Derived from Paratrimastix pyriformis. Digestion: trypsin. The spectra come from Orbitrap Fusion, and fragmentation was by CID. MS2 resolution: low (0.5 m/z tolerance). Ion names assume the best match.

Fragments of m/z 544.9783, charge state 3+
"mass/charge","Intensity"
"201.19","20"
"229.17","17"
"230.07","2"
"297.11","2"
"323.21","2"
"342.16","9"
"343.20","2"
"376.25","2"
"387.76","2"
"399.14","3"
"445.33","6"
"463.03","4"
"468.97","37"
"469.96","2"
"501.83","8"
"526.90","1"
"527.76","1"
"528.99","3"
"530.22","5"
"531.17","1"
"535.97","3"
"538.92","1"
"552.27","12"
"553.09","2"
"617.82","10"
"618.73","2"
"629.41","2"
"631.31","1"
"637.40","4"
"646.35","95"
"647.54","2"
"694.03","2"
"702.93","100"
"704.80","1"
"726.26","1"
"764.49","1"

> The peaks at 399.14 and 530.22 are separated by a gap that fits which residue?
That is a gap of 131.08, so it matches methionine (M) (residue mass 131.04).

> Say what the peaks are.
- y1 +K(+229.16), 376.25
- y4++ +EIR, 387.76
- y5++ +D, 445.33
- y6++ +L, 501.83
- y7++ +T, 552.27
- y8++ +M, 617.82
- y9++ +G, 646.35
- y10++ +I, 702.93
- y10+++, 468.97
- b2 +DI, 229.17
- b3 +I, 342.16
- b4 +G, 399.14
- b5 +M, 530.22
- b6 +T, 631.31
- y9-H2O++, 637.40
- y10-H2O++, 694.03
- a2, 201.19
- b5 M+1, 531.17

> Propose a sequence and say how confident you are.
DIIGMTLDEIRK(+229.16)
Conf.: confident

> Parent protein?
Protein ARV (PAPYR_5407, A0ABQ8UI20), residues 447 to 458.

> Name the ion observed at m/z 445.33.
You are looking at y5++ at m/z 445.33, which corresponds to the last 5 residues (DEIRK), charge 2+.

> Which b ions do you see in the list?
b2, b3, b4, b5 and b6.

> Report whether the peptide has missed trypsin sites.
Number missed: 1, directly after R11.